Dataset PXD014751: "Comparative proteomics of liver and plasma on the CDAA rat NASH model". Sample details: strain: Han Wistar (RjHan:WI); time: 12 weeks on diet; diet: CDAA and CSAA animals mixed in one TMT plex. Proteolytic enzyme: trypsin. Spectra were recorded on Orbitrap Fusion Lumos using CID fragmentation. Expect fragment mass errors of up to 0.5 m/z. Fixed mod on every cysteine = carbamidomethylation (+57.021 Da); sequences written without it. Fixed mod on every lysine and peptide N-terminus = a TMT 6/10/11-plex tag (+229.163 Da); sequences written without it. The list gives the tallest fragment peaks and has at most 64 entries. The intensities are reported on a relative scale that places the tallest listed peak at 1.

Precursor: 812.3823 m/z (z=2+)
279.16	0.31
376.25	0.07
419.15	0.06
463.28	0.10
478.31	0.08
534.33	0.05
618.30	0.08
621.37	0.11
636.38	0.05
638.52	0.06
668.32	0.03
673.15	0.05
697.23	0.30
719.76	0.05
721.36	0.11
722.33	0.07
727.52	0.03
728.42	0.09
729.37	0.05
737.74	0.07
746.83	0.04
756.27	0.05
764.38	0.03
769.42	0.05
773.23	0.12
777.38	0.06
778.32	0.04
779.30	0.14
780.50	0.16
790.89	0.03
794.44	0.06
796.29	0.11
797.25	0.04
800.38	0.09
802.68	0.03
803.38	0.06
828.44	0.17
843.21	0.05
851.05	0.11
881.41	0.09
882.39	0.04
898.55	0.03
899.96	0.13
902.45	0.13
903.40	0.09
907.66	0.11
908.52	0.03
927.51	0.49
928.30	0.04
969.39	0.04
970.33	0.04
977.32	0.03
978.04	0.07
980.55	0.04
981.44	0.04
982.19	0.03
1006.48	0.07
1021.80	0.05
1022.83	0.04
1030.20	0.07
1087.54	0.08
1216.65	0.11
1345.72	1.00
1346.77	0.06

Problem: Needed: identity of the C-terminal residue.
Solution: Tyrosine, Y.

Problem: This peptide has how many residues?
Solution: Peptide length = 11 residues.

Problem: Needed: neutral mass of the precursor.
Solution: 1622.750 Da = 2 × (m/z − 1.00728).

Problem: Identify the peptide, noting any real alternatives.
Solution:
1. CIDPIVCEEPY: 0.99

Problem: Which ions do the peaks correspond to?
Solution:
mz,ion
279.16,y2
618.30,b3
697.23,y5
796.29,y6
797.25,y6 iso1
800.38,a5
803.38,prec-H2O(2+)
828.44,b5
927.51,b6
1006.48,y8
1087.54,b7
1216.65,b8
1345.72,b9
1346.77,b9 iso1

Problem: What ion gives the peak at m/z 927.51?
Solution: m/z: 927.51 | Ion: b6 | Description: the first 6 residues (CIDPIV), charge 1+

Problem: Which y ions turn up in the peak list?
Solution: y2, y5, y6 and y8.